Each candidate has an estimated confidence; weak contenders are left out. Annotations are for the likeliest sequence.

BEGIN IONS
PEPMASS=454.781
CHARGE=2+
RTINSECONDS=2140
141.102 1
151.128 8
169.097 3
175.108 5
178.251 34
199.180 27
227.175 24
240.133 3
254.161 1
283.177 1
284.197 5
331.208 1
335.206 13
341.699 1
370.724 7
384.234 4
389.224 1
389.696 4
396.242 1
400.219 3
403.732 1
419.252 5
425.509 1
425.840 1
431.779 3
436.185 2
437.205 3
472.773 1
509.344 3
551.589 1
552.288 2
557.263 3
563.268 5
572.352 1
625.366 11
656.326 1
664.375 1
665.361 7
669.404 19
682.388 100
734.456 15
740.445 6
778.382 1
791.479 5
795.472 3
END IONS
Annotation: 175.11: y2, 400.22: y4, 625.37: y6, 682.39: y7, 341.70: y7(2+), 795.47: y8, 227.18: b2, 284.20: b3, 509.34: b5, 734.46: b7, 791.48: b8, 396.24: b8(2+), 665.36: y7-NH3, 199.18: a2, 283.18: int(GPK)
Assignment: ILGPKPQGV, probability 99%
Mods: none
Formula: C42H73N11O11
Matched intensity: 60%
Cleavages seen: 6 of 8
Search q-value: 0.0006
Protein's organism: Homo sapiens
Neutral mass: 907.547 Da

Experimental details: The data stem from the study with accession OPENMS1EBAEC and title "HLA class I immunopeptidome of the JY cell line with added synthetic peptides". Source species: Homo sapiens. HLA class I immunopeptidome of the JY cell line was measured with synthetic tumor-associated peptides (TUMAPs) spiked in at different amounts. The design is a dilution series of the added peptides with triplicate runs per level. Experimental condition: strain: JY cell line. No protease step here; the peptides were measured undigested. Fragmentation: CID.